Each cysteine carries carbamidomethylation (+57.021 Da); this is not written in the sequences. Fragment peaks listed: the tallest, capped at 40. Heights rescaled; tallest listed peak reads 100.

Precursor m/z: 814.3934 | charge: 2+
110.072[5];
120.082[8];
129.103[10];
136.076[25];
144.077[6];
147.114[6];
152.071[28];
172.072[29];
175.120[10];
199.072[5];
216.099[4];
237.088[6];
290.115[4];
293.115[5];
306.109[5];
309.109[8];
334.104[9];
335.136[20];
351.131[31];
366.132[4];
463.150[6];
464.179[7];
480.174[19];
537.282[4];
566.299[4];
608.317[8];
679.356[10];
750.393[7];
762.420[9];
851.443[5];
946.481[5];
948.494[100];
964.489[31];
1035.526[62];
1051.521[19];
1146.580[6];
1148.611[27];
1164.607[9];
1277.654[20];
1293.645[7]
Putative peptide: no reliable match

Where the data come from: organism=Homo sapiens. Proteins were digested with trypsin. Instrument used: Q Exactive. Fragmentation used: HCD.